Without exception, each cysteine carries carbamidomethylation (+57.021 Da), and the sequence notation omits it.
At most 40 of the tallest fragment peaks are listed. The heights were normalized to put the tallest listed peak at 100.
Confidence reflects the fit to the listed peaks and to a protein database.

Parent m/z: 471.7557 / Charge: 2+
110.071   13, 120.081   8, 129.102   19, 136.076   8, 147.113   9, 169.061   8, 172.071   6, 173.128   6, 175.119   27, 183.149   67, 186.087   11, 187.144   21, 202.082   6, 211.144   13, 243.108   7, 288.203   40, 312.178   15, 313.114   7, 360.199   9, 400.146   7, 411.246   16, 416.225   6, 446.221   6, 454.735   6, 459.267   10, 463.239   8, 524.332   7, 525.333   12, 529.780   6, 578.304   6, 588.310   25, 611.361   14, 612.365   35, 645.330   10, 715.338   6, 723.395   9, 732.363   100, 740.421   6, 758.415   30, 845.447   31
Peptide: PISNQDLR
Assignment confidence: 99%
Close rivals: none found
Calculated mass: 941.4930 Da | Precursor mass error: +4.0 ppm | Matched intensity: 48% | Cleavages seen: 5 of 7 | Precursor neutral mass: 941.497 Da
Fragment annotation: y1 175.119 | a2 183.149 | int. SN 202.082 | b2 211.144 | int. NQ 243.108 | y2 288.203 | precursor-17^2 463.239 | y5 645.330 | y6-17 715.338 | y6 732.363 | y7 845.447

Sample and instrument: The peptides result from digestion with trypsin. Fragmentation: HCD; instrument: LTQ Orbitrap.